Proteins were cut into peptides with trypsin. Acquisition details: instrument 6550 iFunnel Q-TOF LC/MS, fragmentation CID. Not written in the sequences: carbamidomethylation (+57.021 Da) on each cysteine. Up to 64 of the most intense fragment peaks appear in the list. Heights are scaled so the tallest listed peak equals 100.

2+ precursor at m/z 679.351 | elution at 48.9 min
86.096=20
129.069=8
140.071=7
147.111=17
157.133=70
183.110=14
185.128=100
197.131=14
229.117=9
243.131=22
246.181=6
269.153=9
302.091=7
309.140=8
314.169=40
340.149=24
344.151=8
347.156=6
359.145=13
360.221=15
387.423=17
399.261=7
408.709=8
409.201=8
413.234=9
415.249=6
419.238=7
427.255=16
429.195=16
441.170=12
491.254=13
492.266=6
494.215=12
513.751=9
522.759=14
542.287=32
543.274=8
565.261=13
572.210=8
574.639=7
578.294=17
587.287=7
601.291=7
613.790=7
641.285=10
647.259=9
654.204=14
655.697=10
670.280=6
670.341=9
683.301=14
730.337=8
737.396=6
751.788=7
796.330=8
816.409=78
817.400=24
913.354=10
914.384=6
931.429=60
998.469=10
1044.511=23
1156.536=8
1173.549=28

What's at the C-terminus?
K (lysine).

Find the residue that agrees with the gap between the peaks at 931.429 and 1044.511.
For a gap of 113.082, the match is leucine or isoleucine (L/I), with residue mass 113.084.

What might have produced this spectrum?
1. ALEIDPNNMNVK	probable

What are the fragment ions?
b2 = 185.128; y7 = 816.409; a2 = 157.133; y8 = 931.429; b3 = 314.169; b5 = 542.287; y10 = 1173.549; y9 = 1044.511; L/I immonium = 86.096; y1 = 147.111; b4 = 427.255; y3 = 360.221; y9^2 = 522.759; internal DPNN = 441.170; b9 = 998.469; y9-H2O^2 = 513.751; p-H2O^2 = 670.341; internal ID = 229.117; y7^2 = 408.709; y10-NH3 = 1156.536; y10^2 = 587.287; a4 = 399.261; y2 = 246.181

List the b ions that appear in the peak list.
b2, b3, b4, b5 and b9.